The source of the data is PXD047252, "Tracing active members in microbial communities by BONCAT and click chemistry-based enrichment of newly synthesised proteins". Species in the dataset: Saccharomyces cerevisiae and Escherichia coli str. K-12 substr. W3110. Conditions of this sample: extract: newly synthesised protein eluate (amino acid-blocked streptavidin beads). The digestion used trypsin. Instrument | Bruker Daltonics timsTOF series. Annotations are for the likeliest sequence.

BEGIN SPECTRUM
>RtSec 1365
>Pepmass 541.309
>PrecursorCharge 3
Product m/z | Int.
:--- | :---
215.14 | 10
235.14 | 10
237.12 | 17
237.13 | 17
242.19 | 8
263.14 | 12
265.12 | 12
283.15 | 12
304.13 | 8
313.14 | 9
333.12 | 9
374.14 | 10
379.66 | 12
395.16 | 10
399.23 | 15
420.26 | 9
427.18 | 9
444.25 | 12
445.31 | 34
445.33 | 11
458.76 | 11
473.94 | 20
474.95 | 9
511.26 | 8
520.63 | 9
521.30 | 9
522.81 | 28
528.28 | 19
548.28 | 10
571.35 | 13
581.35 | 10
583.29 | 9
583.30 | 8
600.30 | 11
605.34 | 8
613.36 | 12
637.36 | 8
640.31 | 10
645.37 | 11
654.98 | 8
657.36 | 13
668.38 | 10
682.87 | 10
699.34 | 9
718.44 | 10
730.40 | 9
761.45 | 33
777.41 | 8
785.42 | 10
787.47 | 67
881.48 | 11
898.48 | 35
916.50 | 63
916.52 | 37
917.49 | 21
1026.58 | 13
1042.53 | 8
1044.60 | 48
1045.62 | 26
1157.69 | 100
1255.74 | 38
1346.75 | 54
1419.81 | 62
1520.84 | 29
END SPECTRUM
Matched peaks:
y4: 445.31
y8^2: 458.76
y12^3: 473.94
y9^2: 522.81
y6-NH3: 657.36
y7: 787.47
y8: 916.50
y9-H2O: 1026.58
y9: 1044.60
y10: 1157.69
y12: 1419.81
y13: 1520.84
Top hit: TTYVIKELNDKGIK
Chance of being right: 0.99
Runners-up: none
Theoretical neutral mass: 1620.9087 Da | Explained intensity: 40% | Bonds covered: 7 of 13 | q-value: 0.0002 | Precursor neutral mass: 1620.905 Da | Order not fixed by the main ion series: Y3-V4, L8-D10, K11-K14